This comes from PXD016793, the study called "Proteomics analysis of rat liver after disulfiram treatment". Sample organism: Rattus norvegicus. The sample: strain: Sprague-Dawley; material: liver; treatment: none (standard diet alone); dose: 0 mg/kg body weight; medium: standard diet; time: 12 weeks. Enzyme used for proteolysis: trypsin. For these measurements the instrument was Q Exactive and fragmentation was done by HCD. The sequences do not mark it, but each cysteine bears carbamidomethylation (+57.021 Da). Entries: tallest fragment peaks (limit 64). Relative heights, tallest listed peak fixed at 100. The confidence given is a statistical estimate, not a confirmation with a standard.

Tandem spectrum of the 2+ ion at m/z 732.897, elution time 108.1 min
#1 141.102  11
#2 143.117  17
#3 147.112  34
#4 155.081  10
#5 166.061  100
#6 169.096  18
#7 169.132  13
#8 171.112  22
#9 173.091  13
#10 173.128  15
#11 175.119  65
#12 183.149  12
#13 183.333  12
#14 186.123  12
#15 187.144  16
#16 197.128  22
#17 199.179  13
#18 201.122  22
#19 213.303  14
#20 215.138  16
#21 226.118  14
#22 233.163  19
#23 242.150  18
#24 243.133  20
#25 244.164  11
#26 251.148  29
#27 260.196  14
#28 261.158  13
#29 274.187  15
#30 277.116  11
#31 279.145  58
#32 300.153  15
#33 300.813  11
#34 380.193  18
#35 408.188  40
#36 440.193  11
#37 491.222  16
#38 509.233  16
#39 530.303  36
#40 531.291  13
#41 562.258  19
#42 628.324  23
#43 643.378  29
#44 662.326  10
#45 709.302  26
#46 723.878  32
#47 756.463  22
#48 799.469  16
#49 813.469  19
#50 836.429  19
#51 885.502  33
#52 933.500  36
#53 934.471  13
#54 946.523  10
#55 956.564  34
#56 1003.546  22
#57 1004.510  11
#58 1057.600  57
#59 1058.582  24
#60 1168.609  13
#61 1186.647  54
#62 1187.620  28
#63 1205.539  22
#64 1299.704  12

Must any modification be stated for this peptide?
Yes, namely formylation on the N-terminus.

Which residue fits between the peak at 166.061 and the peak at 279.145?
The interval measures 113.084 and matches leucine or isoleucine (L/I), residue mass 113.084.

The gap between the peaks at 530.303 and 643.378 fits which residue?
They sit 113.075 apart, and that matches leucine or isoleucine (L/I) (residue mass 113.084).

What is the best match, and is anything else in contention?
[Formyl]-HLETAEILGANIR
Posterior probability: 90%
Runners-up: none close

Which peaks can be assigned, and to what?
mz,ion
143.117,LG-CO internal
155.081,TA-H2O internal
166.061,b1
171.112,LG internal
173.091,TA internal
175.119,y1
215.138,LE-CO internal
242.150,LGA internal
243.133,LE internal
251.148,a2
279.145,b2
380.193,a3
408.188,b3
491.222,b4-H2O
509.233,b4
530.303,y5
562.258,b5-H2O
643.378,y6
709.302,b6
723.878,precursor-H2O++
756.463,y7
885.502,y8
956.564,y9
1057.600,y10
1168.609,y11-H2O
1186.647,y11
1299.704,y12

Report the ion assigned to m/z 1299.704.
m/z 1299.704: y12, the last 12 residues (LETAEILGANIR), charge 1+.